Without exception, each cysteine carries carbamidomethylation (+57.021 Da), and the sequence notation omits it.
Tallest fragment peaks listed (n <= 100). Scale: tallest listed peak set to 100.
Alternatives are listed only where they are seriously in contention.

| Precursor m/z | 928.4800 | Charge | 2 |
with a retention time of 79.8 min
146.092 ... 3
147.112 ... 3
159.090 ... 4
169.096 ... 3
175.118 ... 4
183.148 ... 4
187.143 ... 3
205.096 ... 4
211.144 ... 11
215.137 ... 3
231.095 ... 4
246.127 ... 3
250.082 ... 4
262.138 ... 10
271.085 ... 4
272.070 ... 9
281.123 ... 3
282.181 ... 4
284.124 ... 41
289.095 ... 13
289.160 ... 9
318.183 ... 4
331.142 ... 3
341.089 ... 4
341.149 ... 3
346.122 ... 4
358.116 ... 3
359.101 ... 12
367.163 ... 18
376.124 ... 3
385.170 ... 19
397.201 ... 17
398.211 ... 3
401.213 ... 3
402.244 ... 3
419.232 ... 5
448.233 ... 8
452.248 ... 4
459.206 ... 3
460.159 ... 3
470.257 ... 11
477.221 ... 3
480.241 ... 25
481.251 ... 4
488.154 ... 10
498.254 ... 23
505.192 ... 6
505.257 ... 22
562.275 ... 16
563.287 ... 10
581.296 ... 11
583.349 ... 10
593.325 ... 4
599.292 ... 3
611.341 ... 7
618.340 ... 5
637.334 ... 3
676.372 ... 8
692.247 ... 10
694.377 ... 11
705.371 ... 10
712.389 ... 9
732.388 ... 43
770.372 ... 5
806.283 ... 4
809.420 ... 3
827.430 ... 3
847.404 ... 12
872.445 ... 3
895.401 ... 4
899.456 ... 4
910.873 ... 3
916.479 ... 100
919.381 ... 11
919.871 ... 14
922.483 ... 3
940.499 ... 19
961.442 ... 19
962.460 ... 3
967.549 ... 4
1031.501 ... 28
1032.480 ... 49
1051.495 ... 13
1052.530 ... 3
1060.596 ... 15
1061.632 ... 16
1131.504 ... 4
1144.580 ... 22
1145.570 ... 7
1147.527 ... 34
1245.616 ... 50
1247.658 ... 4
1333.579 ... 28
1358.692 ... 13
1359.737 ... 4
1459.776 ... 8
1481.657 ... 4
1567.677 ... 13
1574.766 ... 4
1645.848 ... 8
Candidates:
  LPADTITLDPNSIGSVDK (99%)
Elemental formula: C80H134N20O30; Explained intensity: 48%; Cleavages seen: 14 of 17; Protein: U3 small nucleolar RNA-associated protein 7 (UTP7, P40055); Protein positions: 437-454; Protein's organism: Saccharomyces cerevisiae; Neutral mass: 1854.945 Da
Ions assigned: 916.479: y9; 1245.616: y12; 284.124: int PAD; 1031.501: y10; 480.241: b5-H2O; 498.254: b5; 505.257: y5; 1144.580: y11; 940.499: b9; 385.170: int PADT; 397.201: b4; 1358.692: y13; 211.144: b2; 694.377: b7-H2O; 470.257: a5; 705.371: y7; 262.138: y2; 712.389: b7; 448.233: y4; 1459.776: y14; 1645.848: y16; 611.341: b6; 618.340: y6; 183.148: a2; 899.456: y9-NH3; 282.181: b3; 593.325: b6-H2O; 1574.766: y15; 187.143: int TI-CO; 147.112: y1; 169.096: int PA; 922.483: b9-H2O; 215.137: int TI

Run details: Sample: Saccharomyces cerevisiae. Sample conditions: strain: S288c (ATCC 204508); material: tryptic digest of whole cells with spiked-in protein digests; spike-in mixture: sample 1. The proteins underwent trypsin digestion. Run on Q Exactive, fragmented with HCD.